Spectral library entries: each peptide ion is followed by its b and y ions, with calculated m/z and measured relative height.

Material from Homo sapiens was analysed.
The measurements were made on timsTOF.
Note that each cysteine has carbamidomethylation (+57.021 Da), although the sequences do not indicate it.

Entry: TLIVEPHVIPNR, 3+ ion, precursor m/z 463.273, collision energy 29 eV
215.139:2247 b2+
328.223:749 b3+
368.217:3179 y6++
386.215:5083 y3+
416.743:7612 y7++
481.264:2590 y8++
499.299:4858 y4+
530.799:2651 y9++
587.341:10000 y10++
598.367:9517 y5+
735.426:4534 y6+
832.479:2207 y7+
961.521:607 y8+
1060.590:1700 y9+

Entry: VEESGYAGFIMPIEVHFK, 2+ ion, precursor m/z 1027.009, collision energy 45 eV
358.161:9160 b3+
431.240:5571 y3+
502.214:6411 b5+
530.309:5420 y4+
659.351:10000 y5+
665.278:2213 b6+
736.315:5571 b7+
869.488:4275 y7+
940.405:7021 b9+
1000.528:4045 y8+
1053.489:2671 b10+
1113.613:3359 y9+
1184.529:3359 b11+
1260.681:2825 y10+
1317.702:8628 y11+
1388.740:6260 y12+

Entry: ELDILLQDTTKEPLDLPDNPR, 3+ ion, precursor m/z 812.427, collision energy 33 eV
356.193:8843 y6++
386.215:4875 y3+
518.775:9258 y9++
584.329:4629 b5+
598.294:3057 y5+
697.413:4629 b6+
748.896:9009 b13++
805.905:3884 y14++
825.472:4792 b7+
826.405:5537 y7+
862.951:5620 b15++
869.934:10000 y15++
919.493:2314 b16++
926.476:5703 y16++
939.489:2231 y8+
940.499:3635 b8+
983.018:3057 y17++
1036.542:3967 y9+
1097.073:6196 y19++
1270.689:2976 b11+
1399.731:2396 b12+

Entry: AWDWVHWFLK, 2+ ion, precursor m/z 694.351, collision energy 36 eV
258.124:1611 b2+
260.197:648 y2+
373.151:10000 b3+
407.265:1981 y3+
559.230:4612 b4+
593.345:3796 y4+
658.298:5166 b5+
730.404:5630 y5+
795.357:908 b6+
829.472:1278 y6+
981.437:889 b7+
1015.551:1204 y7+
1128.505:1981 b8+
1130.578:3870 y8+
1241.589:1222 b9+

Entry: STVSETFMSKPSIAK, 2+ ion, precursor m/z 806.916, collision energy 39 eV
331.234:5815 y3+
375.187:5234 b4+
515.319:2151 y5+
643.414:4883 y6+
730.446:7793 y7+
752.346:7964 b7+
861.486:10000 y8+
883.387:5986 b8+
1008.555:4302 y9+
1109.602:2791 y10+
1238.645:2673 y11+
1325.677:2559 y12+
1395.682:2791 b13+
1466.720:3721 b14+

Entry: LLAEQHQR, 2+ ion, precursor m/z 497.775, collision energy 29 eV
303.178:7319 y2+
440.236:5610 y3+
555.314:4023 b5+
568.295:3293 y4+
697.338:10000 y5+
768.375:8413 y6+
881.459:6831 y7+

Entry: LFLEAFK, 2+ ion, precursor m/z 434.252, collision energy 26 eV
261.160:944 b2+
294.181:995 y2+
365.218:5688 y3+
374.244:2986 b3+
494.261:1812 y4+
503.286:1122 b4+
607.345:10000 y5+
754.413:8955 y6+

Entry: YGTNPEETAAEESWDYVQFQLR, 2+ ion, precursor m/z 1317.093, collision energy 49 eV
790.457:10000 y6+
892.368:8359 b8+
953.520:6270 y7+
1068.547:8208 y8+
1254.627:7314 y9+
1292.528:8062 b12+
1341.659:8359 y10+
1680.666:7163 b15+

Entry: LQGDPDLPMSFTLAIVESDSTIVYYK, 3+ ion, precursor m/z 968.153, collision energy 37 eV
473.239:6382 y3+
744.385:7334 y13++
800.927:2761 y14++
836.415:10000 b8+
968.501:7476 y17++

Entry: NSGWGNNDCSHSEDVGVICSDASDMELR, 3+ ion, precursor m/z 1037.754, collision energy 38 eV
417.246:2886 y3+
445.183:4551 b4+
592.240:7500 y10++
663.313:3911 y5+
750.345:4680 y6+
776.361:8013 y14++
780.774:4807 b14++
830.308:5063 b15++
858.819:7114 b16++
908.353:4102 b17++
936.409:2820 y8+
941.911:8462 y17++
964.895:6216 b18++
1023.441:3589 y9+
1044.910:1666 b19++
1224.974:10000 b23++
1229.439:4614 b11+
1334.039:5259 y24++
1455.590:3142 y26++